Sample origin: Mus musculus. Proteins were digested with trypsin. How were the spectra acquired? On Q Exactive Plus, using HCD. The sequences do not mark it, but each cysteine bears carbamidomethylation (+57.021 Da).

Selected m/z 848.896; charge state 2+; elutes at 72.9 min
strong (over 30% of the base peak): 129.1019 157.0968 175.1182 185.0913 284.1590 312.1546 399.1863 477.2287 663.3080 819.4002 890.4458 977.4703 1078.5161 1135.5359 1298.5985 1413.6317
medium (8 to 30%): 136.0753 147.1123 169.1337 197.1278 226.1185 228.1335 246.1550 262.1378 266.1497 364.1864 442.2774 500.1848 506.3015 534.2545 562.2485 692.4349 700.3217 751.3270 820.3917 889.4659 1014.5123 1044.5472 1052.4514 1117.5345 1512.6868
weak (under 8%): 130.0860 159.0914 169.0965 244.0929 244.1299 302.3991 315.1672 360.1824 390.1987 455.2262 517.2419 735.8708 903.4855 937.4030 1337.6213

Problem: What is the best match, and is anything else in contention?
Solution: SPVDYGTSAGVWSQDK [0.99]

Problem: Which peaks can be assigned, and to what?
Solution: 129.10 (y(1)-H2O), 130.09 (y(1)-NH3), 136.08 (imm(Y)), 147.11 (y(1)), 157.10 (a(2)), 159.09 (imm(W)), 169.13 (int PV-CO), 185.09 (b(2)), 197.13 (int PV), 228.13 (int AGV), 244.09 (int QD), 244.13 (y(2)-H2O), 262.14 (y(2)), 266.15 (b(3)-H2O), 284.16 (b(3)), 312.15 (int PVD), 315.17 (int SAGV), 390.20 (y(3)), 399.19 (b(4)), 477.23 (y(4)), 534.25 (a(5)), 562.25 (b(5)), 663.31 (y(5)), 819.40 (y(7)), 890.45 (y(8)), 977.47 (y(9)), 1078.52 (y(10)), 1117.53 (y(11)-H2O), 1135.54 (y(11)), 1298.60 (y(12)), 1413.63 (y(13)), 1512.69 (y(14))

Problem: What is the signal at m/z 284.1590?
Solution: Peak m/z 284.1590 -> b(3): the first 3 residues (SPV), charge 1+.

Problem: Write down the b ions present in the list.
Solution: b2, b3, b4 and b5.